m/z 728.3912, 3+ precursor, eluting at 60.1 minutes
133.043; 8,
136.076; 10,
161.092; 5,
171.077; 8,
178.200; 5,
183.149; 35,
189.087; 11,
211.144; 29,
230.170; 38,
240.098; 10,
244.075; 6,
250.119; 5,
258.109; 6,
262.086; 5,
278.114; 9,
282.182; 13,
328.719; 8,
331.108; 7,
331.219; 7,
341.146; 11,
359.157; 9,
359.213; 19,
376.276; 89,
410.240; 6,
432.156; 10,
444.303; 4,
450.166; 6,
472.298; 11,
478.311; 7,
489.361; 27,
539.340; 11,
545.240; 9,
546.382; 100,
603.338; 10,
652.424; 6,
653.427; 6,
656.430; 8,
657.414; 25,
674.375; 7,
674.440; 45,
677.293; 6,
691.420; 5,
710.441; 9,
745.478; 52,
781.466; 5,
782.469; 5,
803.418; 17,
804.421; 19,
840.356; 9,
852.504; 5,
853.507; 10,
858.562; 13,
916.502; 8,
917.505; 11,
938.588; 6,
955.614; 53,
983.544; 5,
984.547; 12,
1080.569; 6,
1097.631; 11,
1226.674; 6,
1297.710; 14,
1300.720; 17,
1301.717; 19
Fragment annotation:
376.276: y1
489.361: y2
546.382: y3
674.440: y4
745.478: y5
858.562: y6
955.614: y7
478.311: y7^2
189.087: b2
450.166: b4
677.293: b6
840.356: b7
656.430: y4-H2O
657.414: y4-NH3
938.588: y7-NH3
171.077: b2-H2O
331.108: b3-H2O
432.156: b4-H2O
545.240: b5-H2O
161.092: a2
183.149: int. LP-CO
211.144: int. LP
244.075: int. TC[Carbamidomethyl]-H2O
250.119: int. NY-CO
262.086: int. TC[Carbamidomethyl]
278.114: int. NY
282.182: int. PLA
410.240: int. PLAQ
133.043: imm(C(cam))
136.076: imm(Y)
230.170: intact tag
Likeliest peptide: STC[Carbamidomethyl]TINYSTSLPLAQGIK[TMT6plex]
Confidence: secure, 99%
Modified residues: carbamidomethylation on C3 and a TMT 6/10/11-plex tag on K18 | Calculated mass: 2182.1507 Da | Error: +0.5 ppm | Intensity explained: 68% | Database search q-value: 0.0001 | Protein match: Alpha-aminoadipic semialdehyde dehydrogenase (Aldh7a1, Q9DBF1) | Residues: 520-537 | Measured neutral mass: 2182.152 Da | Order not fixed by the main ion series: S1-T2, C3-T4, I5-N6, S8-L11

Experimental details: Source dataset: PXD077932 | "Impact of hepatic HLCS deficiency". The sample analysed here came from Mus musculus. Recorded for this sample: run type: fraction series; material: liver; genotype: Hlcs floxed; time: 24 h fasted; tmt mix: eGFP-injected control and iCre-injected Hlcs liver knockout; fraction: 4. Digestion of the proteins employed trypsin. How were the spectra acquired? On Orbitrap Fusion Lumos, using HCD.